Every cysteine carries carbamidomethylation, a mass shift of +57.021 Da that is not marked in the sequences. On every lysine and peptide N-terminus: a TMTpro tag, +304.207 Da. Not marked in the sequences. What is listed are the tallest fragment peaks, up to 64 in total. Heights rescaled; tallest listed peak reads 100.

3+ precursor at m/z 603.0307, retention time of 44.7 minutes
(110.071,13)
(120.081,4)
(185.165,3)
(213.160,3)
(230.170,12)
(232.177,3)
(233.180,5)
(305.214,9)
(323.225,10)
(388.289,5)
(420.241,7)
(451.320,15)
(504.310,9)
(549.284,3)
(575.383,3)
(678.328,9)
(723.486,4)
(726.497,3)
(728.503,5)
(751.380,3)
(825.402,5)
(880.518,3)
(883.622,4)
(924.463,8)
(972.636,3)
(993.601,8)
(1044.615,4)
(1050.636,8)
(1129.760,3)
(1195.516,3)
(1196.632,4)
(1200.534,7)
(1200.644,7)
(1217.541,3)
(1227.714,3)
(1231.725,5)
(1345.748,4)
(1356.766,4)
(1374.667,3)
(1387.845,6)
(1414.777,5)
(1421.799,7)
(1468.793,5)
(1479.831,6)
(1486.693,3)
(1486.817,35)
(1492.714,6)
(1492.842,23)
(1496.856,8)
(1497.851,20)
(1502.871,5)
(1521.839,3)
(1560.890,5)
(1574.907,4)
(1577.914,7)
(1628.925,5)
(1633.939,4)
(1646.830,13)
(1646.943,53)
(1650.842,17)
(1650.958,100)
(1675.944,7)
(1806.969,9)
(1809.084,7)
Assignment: DEEFVKK (prob. 90%)
PTMs: only the fixed ones
Elemental formula: C64[13C]21H138N12[15N]6O23
Calculated mass: 1806.0709 Da
Explained intensity: 13%
Cleavages seen: 6 of 6
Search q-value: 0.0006
Order taken from the database: none
Annotation: 120.081 -> immonium F | 305.214 -> cleaved tag | 420.241 -> b1 | 451.320 -> y1 | 549.284 -> b2 | 678.328 -> b3 | 825.402 -> b4 | 883.622 -> y2 | 924.463 -> b5 | 1129.760 -> y4 | 1356.766 -> b6 | 1387.845 -> y6

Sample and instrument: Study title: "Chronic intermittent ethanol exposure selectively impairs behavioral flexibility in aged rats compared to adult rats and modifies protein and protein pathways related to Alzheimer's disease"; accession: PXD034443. The analysed material came from Rattus norvegicus. Conditions of this sample: material: hippocampus; time: young adult (8 weeks old at start); tmt mix: ethanol gavage and water gavage rats; fraction: 24. Protease used: trypsin. Spectrometer: Q Exactive HF.